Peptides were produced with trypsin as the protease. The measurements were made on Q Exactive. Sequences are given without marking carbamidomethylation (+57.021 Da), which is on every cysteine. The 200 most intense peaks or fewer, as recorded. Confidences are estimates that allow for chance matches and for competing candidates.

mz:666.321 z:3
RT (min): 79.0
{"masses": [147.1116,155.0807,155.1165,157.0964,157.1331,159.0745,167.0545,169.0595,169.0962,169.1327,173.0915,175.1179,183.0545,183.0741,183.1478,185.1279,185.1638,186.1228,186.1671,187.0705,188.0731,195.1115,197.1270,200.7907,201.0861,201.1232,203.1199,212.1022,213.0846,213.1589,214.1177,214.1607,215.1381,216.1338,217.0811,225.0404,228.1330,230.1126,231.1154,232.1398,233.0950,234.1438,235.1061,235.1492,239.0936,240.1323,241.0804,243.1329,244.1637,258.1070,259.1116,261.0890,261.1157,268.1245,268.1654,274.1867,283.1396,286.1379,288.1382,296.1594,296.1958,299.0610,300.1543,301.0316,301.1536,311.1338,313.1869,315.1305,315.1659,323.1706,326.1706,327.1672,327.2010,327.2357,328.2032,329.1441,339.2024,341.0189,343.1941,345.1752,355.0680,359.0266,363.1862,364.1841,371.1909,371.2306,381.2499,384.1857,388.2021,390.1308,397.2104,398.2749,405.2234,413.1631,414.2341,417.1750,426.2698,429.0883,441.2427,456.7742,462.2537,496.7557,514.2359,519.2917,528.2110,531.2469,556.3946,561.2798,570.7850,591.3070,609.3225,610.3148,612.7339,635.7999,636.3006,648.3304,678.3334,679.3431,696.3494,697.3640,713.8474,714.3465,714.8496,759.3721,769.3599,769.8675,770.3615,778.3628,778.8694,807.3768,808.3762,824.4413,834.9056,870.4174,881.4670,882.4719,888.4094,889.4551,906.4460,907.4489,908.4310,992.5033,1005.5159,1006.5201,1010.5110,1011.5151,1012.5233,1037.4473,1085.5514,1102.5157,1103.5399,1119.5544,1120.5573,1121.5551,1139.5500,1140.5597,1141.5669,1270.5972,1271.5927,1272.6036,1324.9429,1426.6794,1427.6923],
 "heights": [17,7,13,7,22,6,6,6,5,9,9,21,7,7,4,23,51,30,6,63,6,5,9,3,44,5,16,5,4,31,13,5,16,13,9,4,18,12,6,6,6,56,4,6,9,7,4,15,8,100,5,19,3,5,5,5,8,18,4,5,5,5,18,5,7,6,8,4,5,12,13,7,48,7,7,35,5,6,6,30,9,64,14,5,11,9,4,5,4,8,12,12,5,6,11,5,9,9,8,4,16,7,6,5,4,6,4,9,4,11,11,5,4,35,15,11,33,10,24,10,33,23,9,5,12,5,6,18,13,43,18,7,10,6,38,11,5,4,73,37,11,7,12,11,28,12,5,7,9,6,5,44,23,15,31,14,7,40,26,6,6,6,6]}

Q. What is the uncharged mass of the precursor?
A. With 1.00728 as the proton mass, (m/z − 1.00728) × 3 = 1995.941 Da.

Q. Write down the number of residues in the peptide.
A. Residues: 19.

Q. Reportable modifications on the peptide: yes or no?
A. No, nothing to report.

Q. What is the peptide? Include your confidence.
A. AGEALEGVMEEGKSFVESK
Estimated confidence: 0.99

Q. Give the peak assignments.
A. {"147.11": "y1", "234.14": "y2", "363.19": "y3", "462.25": "y4", "609.32": "y5", "696.35": "y6", "824.44": "y7", "881.47": "y8", "441.24": "y8 2+", "1010.51": "y9", "1139.55": "y10", "1270.60": "y11", "635.80": "y11 2+", "1426.68": "y13", "713.85": "y13 2+", "778.36": "y14 2+", "834.91": "y15 2+", "870.42": "y16 2+", "258.11": "b3", "329.14": "b4", "216.13": "y2-H2O", "345.18": "y3-H2O", "173.09": "y3-H2O 2+", "591.31": "y5-H2O", "296.16": "y5-H2O 2+", "678.33": "y6-H2O", "992.50": "y9-H2O", "496.76": "y9-H2O 2+", "561.28": "y10-H2O 2+", "769.36": "y14-H2O 2+", "311.13": "b4-H2O", "230.11": "a3", "286.14": "int EGV", "288.14": "int GVM", "300.15": "int LEG", "315.17": "int EGK", "371.19": "int GEAL", "390.13": "int MEE", "417.18": "int EGVM", "235.15": "y2 isotope", "259.11": "b3 isotope", "636.30": "y11 2+ isotope", "679.34": "y6-H2O isotope", "714.35": "y13 2+ isotope", "714.85": "y13 2+ 2nd isotope", "769.87": "y14-H2O 2+ isotope", "778.87": "y14 2+ isotope", "882.47": "y8 isotope", "1011.52": "y9 isotope", "1012.52": "y9 2nd isotope", "1140.56": "y10 isotope", "1141.57": "y10 2nd isotope", "1271.59": "y11 isotope", "1272.60": "y11 2nd isotope", "1427.69": "y13 isotope"}
Further peaks fit a co-eluting peptide: VLNVVESWMVR (2+), giving y1 175.12, b2 213.16, y2 274.19, b3 327.20, y3 405.22, b4 426.27, y6 807.38, y7 906.45, y8 1005.52, y9 1119.55